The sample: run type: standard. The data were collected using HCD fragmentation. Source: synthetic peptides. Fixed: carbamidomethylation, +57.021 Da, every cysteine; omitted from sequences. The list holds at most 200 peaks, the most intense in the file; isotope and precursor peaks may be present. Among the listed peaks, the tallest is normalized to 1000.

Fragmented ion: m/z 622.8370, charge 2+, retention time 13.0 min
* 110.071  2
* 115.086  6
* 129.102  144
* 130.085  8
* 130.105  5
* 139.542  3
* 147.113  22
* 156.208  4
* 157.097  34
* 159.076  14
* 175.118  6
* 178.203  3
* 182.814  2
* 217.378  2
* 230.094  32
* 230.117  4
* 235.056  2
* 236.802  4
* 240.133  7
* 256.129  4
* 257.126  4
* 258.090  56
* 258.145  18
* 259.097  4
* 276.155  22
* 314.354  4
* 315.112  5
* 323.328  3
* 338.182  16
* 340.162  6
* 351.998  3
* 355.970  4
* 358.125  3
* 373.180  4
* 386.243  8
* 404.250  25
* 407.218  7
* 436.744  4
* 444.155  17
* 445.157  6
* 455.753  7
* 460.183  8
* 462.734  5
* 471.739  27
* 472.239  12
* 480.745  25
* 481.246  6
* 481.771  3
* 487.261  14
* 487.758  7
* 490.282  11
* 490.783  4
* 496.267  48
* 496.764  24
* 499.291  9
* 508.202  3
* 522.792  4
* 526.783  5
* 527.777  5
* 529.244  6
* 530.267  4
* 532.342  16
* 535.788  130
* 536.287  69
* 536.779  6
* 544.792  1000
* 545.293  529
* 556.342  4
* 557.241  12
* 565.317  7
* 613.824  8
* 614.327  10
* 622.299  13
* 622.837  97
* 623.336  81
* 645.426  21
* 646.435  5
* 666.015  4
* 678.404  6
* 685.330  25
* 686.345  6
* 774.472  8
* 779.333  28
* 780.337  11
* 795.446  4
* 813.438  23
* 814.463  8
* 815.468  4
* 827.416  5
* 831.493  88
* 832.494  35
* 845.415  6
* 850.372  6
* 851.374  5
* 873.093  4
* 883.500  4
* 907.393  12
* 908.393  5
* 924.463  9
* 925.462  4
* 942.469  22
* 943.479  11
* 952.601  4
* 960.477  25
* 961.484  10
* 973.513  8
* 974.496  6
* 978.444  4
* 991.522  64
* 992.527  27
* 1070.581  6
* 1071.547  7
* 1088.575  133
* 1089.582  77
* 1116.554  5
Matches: {"GVPCGELKKEK": 0.99}
Mods: only the fixed ones | Monoisotopic mass: 1243.6595 Da | Cleavages seen: 9 of 10
Explained peaks: 544.792 (y9++); 545.293 (y9++ isotope); 129.102 (a2); 1088.575 (y9); 535.788 (y9-H2O++); 622.837 (p++); 831.493 (y7); 623.336 (p++ isotope); 1089.582 (y9 isotope); 536.287 (y9-H2O++ isotope); 991.522 (y8); 258.090 (internal PC); 496.267 (y8++); 832.494 (y7 isotope); 157.097 (b2); 230.094 (internal PC-CO); 992.527 (y8 isotope); 404.250 (y3); 685.330 (internal PCGELK); 496.764 (y8++ isotope); 147.113 (y1); 276.155 (y2); 645.426 (y5); 258.145 (y2-H2O); 444.155 (internal PCGE); 532.342 (y4); 487.261 (y8-H2O++); 557.241 (internal PCGEL); 614.327 (p-NH3++); 130.085 (y1-NH3); 386.243 (y3-H2O); 774.472 (y6); 814.463 (y7-NH3); 460.183 (internal CGEL); 973.513 (y8-H2O); 1071.547 (y9-NH3); 445.157 (internal PCGE isotope); 974.496 (y8-NH3); 646.435 (y5 isotope); 315.112 (internal PCG); 130.105 (a2 isotope); 815.468 (y7-NH3 isotope)